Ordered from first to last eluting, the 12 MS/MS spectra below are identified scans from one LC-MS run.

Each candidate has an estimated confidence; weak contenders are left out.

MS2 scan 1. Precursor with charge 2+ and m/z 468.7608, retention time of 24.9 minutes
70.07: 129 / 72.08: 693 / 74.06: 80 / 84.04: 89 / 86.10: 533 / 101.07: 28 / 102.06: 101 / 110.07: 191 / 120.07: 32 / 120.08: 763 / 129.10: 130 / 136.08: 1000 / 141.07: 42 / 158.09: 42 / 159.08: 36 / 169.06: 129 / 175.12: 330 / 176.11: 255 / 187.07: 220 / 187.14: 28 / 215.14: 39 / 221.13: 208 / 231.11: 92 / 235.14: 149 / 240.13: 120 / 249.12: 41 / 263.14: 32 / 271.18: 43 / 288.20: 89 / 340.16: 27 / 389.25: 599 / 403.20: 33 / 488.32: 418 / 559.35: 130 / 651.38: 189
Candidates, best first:
  EGVYVTLR	99%
Mods: none | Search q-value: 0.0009 | Neutral mass: 935.507 Da
Explained peaks:
ion	m/z
y1 +R	175.12
y2 +L	288.20
y3 +T	389.25
y4 +V	488.32
y5 +Y	651.38
b2 +EG	187.07
y1-NH3	158.09
y2-NH3	271.18
b2-H2O	169.06
a1	102.06
a2	159.08
internal TL-CO	187.14
internal TL	215.14
internal VY-CO	235.14
internal VY	263.14
imm(V)	72.08
imm(T)	74.06
imm(E-H2O)	84.04
imm(L/I)	86.10
imm(Y)	136.08

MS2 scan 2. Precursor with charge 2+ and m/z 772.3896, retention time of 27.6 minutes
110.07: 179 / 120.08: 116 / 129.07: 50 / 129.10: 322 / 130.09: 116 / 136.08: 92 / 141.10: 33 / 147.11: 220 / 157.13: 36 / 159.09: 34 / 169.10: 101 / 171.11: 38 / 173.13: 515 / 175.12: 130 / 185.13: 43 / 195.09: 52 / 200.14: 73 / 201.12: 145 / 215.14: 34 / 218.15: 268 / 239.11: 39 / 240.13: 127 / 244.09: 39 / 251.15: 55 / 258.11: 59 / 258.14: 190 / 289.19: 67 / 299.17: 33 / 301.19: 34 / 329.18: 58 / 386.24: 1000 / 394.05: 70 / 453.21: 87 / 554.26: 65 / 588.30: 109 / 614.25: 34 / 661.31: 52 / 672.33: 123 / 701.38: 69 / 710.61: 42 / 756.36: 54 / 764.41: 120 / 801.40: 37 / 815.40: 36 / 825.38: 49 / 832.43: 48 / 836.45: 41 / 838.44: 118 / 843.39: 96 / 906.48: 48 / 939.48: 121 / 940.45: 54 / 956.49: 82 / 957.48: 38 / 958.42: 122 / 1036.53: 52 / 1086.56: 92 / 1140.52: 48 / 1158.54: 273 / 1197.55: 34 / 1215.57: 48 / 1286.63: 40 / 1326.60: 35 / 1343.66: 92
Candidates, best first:
  SIGAEFTHISDPAAK	99%
Mods: none | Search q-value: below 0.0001 | Neutral mass: 1542.765 Da
Explained peaks:
ion	m/z
y1 +K	147.11
y2 +A	218.15
y3 +A	289.19
y4 +P	386.24
y6 +SD	588.30
y7 +I	701.38
y8 +H	838.44
y9 +T	939.48
y10 +F	1086.56
y12 +AE	1286.63
y13 +G	1343.66
y13^2	672.33
b2 +SI	201.12
b3 +G	258.14
b4 +A	329.18
b8	843.39
b11 +ISD	1158.54
y1-H2O	129.10
y1-NH3	130.09
y2-H2O	200.14
b3-H2O	240.13
b8-H2O	825.38
a2	173.13
a4	301.19
a8	815.40
internal GA	129.07
internal PA-CO	141.10
internal PA	169.10
internal IG	171.11
internal TH	239.11
internal HI	251.15
internal GAE	258.11
internal HISD	453.21
imm(H)	110.07
imm(F)	120.08

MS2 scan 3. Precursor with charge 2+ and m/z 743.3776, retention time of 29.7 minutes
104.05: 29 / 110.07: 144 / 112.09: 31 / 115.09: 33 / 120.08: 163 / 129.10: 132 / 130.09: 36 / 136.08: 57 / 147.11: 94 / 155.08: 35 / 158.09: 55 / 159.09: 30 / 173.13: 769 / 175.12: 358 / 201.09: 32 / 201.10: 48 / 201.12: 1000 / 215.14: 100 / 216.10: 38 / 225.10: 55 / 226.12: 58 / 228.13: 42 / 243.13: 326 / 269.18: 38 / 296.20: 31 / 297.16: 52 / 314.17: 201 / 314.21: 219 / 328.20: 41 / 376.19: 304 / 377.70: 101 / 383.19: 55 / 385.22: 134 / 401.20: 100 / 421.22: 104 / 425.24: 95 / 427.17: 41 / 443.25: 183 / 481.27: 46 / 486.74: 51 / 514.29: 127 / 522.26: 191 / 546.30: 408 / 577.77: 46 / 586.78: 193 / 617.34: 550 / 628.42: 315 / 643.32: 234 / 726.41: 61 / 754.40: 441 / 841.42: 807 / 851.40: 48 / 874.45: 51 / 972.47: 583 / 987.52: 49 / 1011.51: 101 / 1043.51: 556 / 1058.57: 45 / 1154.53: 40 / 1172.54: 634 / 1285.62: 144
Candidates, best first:
  SLIEAMSHAGISNR	99%
Mods: none | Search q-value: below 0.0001 | Neutral mass: 1484.741 Da
Explained peaks:
ion	m/z
y1 +R	175.12
y3 +SN	376.19
y5 +GI	546.30
y6 +A	617.34
y7 +H	754.40
y7^2	377.70
y8 +S	841.42
y8^2	421.22
y9 +M	972.47
y9^2	486.74
y10 +A	1043.51
y10^2	522.26
y11 +E	1172.54
y11^2	586.78
y12^2 +I	643.32
b2 +SL	201.12
b3 +I	314.21
b4 +E	443.25
b5 +A	514.29
y1-NH3	158.09
y11-H2O	1154.53
y11-H2O^2	577.77
b3-H2O	296.20
b4-H2O	425.24
b8-H2O	851.40
a2	173.13
internal EA	201.09
internal IE-CO	215.14
internal SH	225.10
internal IE	243.13
internal IEA	314.17
internal AMSH	427.17
imm(M)	104.05
imm(H)	110.07
imm(R-NH3)	112.09

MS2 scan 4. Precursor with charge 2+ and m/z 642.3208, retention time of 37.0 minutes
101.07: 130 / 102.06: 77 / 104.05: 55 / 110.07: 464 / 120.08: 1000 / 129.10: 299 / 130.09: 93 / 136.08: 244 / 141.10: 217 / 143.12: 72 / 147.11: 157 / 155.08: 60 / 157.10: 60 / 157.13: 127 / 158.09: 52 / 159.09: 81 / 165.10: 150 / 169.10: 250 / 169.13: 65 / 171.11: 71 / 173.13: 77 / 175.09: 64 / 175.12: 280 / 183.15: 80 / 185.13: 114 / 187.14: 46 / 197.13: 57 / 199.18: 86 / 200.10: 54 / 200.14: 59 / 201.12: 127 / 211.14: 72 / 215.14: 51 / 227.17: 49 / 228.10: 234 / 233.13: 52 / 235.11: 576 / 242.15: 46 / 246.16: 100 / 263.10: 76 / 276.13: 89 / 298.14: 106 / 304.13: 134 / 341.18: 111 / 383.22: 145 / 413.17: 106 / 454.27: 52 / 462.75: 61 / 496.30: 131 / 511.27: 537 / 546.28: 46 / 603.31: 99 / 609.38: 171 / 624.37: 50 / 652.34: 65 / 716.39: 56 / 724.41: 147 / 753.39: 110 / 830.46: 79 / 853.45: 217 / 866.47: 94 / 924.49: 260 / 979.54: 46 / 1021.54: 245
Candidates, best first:
  DFPAEDLLHAR	99%
Mods: none | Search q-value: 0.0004 | Neutral mass: 1282.627 Da
Explained peaks:
ion	m/z
y1 +R	175.12
y2 +A	246.16
y3 +H	383.22
y4 +L	496.30
y5 +L	609.38
y6 +D	724.41
y7 +E	853.45
y8 +A	924.49
y8^2	462.75
y9 +P	1021.54
y9^2	511.27
b2 +DF	263.10
y1-NH3	158.09
a2	235.11
internal PA-CO	141.10
internal PA	169.10
internal LL-CO	199.18
internal LL	227.17
internal PAE	298.14
internal PAED	413.17
imm(E)	102.06
imm(H)	110.07
imm(F)	120.08

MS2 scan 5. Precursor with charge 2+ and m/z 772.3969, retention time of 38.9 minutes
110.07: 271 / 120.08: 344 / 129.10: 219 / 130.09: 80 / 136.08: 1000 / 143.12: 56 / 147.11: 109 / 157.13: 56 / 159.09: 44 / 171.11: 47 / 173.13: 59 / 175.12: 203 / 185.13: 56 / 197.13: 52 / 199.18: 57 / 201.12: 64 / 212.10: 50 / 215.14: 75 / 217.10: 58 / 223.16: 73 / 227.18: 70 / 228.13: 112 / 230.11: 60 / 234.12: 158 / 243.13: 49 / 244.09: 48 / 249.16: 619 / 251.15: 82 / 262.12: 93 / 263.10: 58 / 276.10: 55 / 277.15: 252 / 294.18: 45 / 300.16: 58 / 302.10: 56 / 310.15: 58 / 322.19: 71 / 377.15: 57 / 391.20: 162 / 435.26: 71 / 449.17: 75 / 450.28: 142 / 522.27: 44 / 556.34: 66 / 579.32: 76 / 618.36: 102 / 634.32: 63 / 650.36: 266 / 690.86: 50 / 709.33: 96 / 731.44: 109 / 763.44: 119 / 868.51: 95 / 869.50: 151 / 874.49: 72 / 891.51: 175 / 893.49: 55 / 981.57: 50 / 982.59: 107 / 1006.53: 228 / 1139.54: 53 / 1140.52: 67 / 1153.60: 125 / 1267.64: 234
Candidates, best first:
  YLNFDQIAEFRK	99%
Mods: none | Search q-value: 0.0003 | Neutral mass: 1542.779 Da
Explained peaks:
ion	m/z
y1 +K	147.11
y3 +FR	450.28
y4 +E	579.32
y5 +A	650.36
y6 +I	763.44
y7 +Q	891.51
y8 +D	1006.53
y9 +F	1153.60
y10 +N	1267.64
y10^2	634.32
y11^2 +L	690.86
b2 +YL	277.15
b3 +N	391.20
y1-H2O	129.10
y1-NH3	130.09
y7-NH3	874.49
a2	249.16
internal IA-CO	157.13
internal IA	185.13
internal LN	228.13
internal NF-CO	234.12
internal DQ	244.09
internal NF	262.12
internal FD	263.10
internal NFD	377.15
imm(F)	120.08
imm(Y)	136.08

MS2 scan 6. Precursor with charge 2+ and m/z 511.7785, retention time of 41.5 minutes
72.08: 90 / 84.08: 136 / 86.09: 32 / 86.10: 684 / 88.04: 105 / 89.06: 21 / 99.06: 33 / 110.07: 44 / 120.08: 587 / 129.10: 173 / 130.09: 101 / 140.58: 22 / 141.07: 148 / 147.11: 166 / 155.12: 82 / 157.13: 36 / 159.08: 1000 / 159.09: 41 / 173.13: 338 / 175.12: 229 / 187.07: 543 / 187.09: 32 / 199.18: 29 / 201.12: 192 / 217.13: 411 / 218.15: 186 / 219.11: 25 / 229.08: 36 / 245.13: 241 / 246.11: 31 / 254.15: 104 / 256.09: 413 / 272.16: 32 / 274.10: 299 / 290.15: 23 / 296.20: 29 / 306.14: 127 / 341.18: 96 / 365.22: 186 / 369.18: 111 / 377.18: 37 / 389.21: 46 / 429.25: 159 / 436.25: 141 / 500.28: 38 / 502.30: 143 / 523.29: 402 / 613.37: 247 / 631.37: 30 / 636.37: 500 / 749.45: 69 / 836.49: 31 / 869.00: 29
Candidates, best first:
  DASLLSAFAK	99%
Mods: none | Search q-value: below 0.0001 | Neutral mass: 1021.542 Da
Explained peaks:
ion	m/z
y1 +K	147.11
y2 +A	218.15
y3 +F	365.22
y4 +A	436.25
y5 +S	523.29
y6 +L	636.37
y7 +L	749.45
y8 +S	836.49
b2 +DA	187.07
b3 +S	274.10
b5 +LL	500.28
y1-H2O	129.10
y1-NH3	130.09
y2-NH3	201.12
b3-H2O	256.09
b4-H2O	369.18
a1	88.04
a2	159.08
a3	246.11
internal AF	219.11
internal ASL-H2O	254.15
internal ASL	272.16
internal SAF	306.14
internal SAFA	377.18
imm(K-NH3)	84.08
imm(L/I)	86.10
imm(F)	120.08

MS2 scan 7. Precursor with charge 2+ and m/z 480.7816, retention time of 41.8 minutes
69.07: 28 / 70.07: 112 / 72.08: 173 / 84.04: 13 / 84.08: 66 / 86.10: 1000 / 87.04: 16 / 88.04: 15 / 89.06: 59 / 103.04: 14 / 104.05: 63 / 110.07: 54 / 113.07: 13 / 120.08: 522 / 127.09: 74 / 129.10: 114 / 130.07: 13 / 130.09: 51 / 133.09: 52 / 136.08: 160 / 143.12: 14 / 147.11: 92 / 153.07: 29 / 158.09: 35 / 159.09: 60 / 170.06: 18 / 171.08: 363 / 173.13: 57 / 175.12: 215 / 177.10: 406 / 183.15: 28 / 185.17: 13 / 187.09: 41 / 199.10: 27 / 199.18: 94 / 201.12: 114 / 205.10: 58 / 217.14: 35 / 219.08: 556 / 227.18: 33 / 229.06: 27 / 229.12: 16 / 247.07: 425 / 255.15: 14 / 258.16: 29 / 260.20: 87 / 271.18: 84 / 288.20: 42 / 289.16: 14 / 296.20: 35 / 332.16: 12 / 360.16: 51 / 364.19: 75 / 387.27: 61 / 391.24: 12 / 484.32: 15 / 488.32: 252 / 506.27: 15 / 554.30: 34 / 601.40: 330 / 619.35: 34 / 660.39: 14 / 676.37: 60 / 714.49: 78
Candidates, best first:
  DMILTVLR	99%
Mods: none | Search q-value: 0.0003 | Neutral mass: 959.549 Da
Explained peaks:
ion	m/z
y1 +R	175.12
y2 +L	288.20
y3 +V	387.27
y4 +T	488.32
y5 +L	601.40
y6 +I	714.49
b2 +DM	247.07
b3 +I	360.16
y1-NH3	158.09
y2-NH3	271.18
b2-H2O	229.06
a1	88.04
a2	219.08
a3	332.16
internal TV-CO	173.13
internal IL-CO	199.18
internal TV	201.12
internal IL	227.18
imm(V)	72.08
imm(L/I)	86.10
imm(M)	104.05

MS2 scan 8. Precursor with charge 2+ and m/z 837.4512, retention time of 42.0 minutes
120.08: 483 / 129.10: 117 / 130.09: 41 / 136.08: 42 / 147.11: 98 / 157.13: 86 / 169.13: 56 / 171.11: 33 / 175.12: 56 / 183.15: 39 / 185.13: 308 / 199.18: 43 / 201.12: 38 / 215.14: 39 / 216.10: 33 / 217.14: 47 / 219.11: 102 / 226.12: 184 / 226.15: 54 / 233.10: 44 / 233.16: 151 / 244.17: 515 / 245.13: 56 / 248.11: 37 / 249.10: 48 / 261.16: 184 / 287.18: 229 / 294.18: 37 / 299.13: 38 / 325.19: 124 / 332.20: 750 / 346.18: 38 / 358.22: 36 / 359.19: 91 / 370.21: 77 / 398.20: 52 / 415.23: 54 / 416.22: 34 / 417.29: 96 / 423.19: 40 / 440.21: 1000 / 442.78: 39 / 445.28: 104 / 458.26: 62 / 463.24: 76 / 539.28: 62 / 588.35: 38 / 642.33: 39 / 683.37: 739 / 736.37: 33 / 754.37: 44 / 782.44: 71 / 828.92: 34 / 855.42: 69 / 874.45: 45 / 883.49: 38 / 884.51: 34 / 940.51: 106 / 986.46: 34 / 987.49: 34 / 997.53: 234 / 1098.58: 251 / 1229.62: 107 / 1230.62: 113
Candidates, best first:
  IAFLMTGGTVPQVDPK	99%
Mods: none | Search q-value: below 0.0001 | Neutral mass: 1672.888 Da
Explained peaks:
ion	m/z
y1 +K	147.11
y2 +P	244.17
y3 +D	359.19
y4 +V	458.26
y6 +PQ	683.37
y7 +V	782.44
y8 +T	883.49
y9 +G	940.51
y10 +G	997.53
y11 +T	1098.58
y12 +M	1229.62
b2 +IA	185.13
b3 +F	332.20
b4 +L	445.28
y1-H2O	129.10
y1-NH3	130.09
y2-H2O	226.15
b9-H2O	874.45
a2	157.13
a4	417.29
internal TV	201.12
internal TGG	216.10
internal LM-CO	217.14
internal AF	219.11
internal PQ	226.12
internal MT	233.10
internal FL-CO	233.16
internal LM	245.13
internal FL	261.16
internal VPQ	325.19
internal LMT	346.18
internal PQVD	440.21
internal AFLM	463.24
imm(F)	120.08
y12 13C	1230.62

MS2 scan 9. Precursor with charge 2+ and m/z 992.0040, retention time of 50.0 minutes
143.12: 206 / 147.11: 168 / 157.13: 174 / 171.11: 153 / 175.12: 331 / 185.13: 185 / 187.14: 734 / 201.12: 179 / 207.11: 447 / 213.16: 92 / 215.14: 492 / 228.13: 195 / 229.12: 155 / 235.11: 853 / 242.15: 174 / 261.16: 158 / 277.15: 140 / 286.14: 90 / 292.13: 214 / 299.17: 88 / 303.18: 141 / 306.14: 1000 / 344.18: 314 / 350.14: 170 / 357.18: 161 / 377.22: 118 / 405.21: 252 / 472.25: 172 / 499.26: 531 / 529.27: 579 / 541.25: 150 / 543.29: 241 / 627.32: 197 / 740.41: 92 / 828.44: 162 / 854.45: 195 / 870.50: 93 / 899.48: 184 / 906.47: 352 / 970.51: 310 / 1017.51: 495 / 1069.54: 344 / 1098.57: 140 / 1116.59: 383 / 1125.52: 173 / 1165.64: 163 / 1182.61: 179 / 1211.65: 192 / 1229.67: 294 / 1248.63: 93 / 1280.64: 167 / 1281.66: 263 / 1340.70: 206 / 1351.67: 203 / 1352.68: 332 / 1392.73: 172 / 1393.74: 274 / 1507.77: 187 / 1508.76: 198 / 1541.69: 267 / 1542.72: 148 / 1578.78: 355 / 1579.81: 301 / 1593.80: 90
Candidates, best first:
  SFAVADYLVYNLQHTNK	99%
Mods: none | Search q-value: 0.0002 | Neutral mass: 1981.993 Da
Explained peaks:
ion	m/z
y1 +K	147.11
y2 +N	261.16
y4 +HT	499.26
y5 +Q	627.32
y6 +L	740.41
y7 +N	854.45
y8 +Y	1017.51
y9 +V	1116.59
y10 +L	1229.67
y11 +Y	1392.73
y12 +D	1507.77
y13 +A	1578.78
b2 +SF	235.11
b3 +A	306.14
b4 +V	405.21
y9-H2O	1098.57
y10-H2O	1211.65
a2	207.11
a4	377.22
internal AVA	242.15
internal VAD	286.14
internal ADY	350.14
internal AVAD	357.18
y11 13C	1393.74
y12 13C	1508.76

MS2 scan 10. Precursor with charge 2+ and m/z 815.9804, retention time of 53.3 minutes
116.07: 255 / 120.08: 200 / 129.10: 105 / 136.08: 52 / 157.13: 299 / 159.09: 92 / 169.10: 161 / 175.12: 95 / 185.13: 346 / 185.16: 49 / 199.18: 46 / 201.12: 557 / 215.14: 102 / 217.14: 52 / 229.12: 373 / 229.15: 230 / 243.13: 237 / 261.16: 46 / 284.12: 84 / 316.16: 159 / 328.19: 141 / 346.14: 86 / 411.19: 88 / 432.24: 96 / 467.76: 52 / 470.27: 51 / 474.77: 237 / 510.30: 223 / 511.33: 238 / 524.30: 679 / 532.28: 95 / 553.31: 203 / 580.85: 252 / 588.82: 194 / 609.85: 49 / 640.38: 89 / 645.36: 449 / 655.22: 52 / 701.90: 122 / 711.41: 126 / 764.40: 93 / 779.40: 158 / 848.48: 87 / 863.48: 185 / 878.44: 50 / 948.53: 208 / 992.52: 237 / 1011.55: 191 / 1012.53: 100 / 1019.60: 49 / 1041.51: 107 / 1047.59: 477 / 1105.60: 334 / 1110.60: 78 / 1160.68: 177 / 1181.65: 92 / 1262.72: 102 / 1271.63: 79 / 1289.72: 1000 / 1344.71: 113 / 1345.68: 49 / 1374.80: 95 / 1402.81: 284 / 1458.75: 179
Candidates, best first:
  AIIGRPPENVLEILP	99%
Mods: none | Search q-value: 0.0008 | Neutral mass: 1629.946 Da
Explained peaks:
ion	m/z
y1 +P	116.07
y2 +L	229.15
b2 +AI	185.13
b5 +IGR	511.33
b9	948.53
b9^2	474.77
b10 +V	1047.59
b10^2	524.30
b11 +L	1160.68
b11^2	580.85
b12 +E	1289.72
b12^2	645.36
b13 +I	1402.81
b13^2	701.90
a2	157.13
a10	1019.60
internal LE-CO	215.14
internal LE	243.13

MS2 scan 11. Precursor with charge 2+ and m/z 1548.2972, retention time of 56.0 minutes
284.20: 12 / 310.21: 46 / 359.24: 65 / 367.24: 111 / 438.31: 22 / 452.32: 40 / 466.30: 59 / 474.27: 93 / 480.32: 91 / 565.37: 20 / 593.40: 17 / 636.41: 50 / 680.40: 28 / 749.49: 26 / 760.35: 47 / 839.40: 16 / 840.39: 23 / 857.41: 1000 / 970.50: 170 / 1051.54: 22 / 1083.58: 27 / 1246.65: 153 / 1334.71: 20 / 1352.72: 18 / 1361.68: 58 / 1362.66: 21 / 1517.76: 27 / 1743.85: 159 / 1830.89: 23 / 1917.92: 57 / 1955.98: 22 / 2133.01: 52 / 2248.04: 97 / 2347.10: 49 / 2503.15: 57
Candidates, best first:
  LGIPVIGVVDTNSSPEGVDYIIPGNDDAIR	99%
Mods: none | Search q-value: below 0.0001 | Neutral mass: 3094.580 Da
Explained peaks:
ion	m/z
y3 +AIR	359.24
y4 +D	474.27
y7 +GND	760.35
y8 +P	857.41
y9 +I	970.50
y10 +I	1083.58
y11 +Y	1246.65
y12 +D	1361.68
y14 +GV	1517.76
y16 +PE	1743.85
y17 +S	1830.89
y18 +S	1917.92
y20 +TN	2133.01
y21 +D	2248.04
y22 +V	2347.10
b3 +LGI	284.20
b5 +PV	480.32
b6 +I	593.40
b8 +GV	749.49
y8-H2O	839.40
y8-NH3	840.39
b14-H2O	1334.71
a5	452.32
internal IPV	310.21
internal GIPV	367.24
internal PVIGV	466.30
internal PVIGVV	565.37

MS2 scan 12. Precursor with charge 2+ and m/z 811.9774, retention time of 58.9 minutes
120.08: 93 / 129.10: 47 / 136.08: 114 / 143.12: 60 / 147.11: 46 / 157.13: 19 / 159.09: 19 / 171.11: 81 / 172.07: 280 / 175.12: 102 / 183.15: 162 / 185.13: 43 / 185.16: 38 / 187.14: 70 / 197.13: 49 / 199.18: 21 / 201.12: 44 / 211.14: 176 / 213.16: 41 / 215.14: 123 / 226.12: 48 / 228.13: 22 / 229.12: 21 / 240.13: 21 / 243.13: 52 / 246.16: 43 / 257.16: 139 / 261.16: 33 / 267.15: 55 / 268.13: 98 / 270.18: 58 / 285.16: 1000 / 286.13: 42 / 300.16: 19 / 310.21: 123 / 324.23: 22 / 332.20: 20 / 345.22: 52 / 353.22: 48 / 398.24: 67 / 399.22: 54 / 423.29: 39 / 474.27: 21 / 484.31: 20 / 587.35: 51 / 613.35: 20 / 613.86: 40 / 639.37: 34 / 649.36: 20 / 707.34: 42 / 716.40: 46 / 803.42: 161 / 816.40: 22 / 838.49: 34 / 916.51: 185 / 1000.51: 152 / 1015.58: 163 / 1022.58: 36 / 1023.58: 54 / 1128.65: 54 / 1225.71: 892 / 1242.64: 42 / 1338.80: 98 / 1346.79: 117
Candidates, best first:
  NGLLPIVLSELEVAR	99%
Mods: none | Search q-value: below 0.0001 | Neutral mass: 1621.940 Da
Explained peaks:
ion	m/z
y1 +R	175.12
y2 +A	246.16
y3 +V	345.22
y4 +E	474.27
y5 +L	587.35
y6 +E	716.40
y7 +S	803.42
y8 +L	916.51
y9 +V	1015.58
y11 +PI	1225.71
y12 +L	1338.80
b2 +NG	172.07
b3 +L	285.16
b4 +L	398.24
b3-H2O	267.15
b3-NH3	268.13
a3	257.16
internal GL-CO	143.12
internal GL	171.11
internal LP-CO	183.15
internal IV-CO	185.16
internal LS	201.12
internal LP	211.14
internal IV	213.16
internal EL-CO	215.14
internal EV	229.12
internal EL	243.13
internal EVA	300.16
internal PIV	310.21
internal LLP	324.23
internal LPIV	423.29
internal PIVLSE	639.37

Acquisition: Digestion enzyme: trypsin. Instrument | Q Exactive.